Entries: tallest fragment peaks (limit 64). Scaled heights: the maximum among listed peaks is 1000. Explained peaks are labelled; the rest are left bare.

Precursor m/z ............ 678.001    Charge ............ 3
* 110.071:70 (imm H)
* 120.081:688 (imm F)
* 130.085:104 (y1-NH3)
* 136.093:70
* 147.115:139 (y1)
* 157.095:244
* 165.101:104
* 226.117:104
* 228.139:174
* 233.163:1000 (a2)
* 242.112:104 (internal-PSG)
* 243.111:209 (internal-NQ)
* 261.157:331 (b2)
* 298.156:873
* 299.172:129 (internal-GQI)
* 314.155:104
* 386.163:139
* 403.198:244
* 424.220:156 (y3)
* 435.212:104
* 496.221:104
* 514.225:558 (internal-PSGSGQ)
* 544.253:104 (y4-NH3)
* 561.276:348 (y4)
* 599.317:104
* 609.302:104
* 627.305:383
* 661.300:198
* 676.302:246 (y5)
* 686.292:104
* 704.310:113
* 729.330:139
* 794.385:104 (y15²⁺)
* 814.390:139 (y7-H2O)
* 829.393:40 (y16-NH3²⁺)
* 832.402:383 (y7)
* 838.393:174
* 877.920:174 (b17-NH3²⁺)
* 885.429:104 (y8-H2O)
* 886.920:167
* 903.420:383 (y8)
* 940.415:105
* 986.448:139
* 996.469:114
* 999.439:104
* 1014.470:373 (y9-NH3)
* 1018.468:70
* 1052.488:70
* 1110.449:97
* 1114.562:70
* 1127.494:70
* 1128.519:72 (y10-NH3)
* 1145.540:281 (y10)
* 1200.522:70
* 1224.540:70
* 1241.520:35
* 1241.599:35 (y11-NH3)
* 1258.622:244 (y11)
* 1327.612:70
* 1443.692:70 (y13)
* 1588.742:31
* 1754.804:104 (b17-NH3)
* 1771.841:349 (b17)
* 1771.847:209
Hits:
1. IFPSGSGQINQAGVDHYNK (confident)
Calculated monoisotopic mass: 2030.9810 Da | Backbone bonds with an ion: 12 of 18 | Protein match: Beta-glucosidase 40-like (LOC101490630, A0A1S2YJA7) | Position in protein: 110-128 | Protein's organism: Cicer arietinum | Precursor neutral mass: 2030.981 Da | Order taken from the database: I1-F2, P3-S4, G5-S6, G7-Q8, N10-Q11, G13-V14

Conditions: This sample is of Cicer arietinum origin. The peptides result from digestion with trypsin. The mass spectrometer was TripleTOF 6600.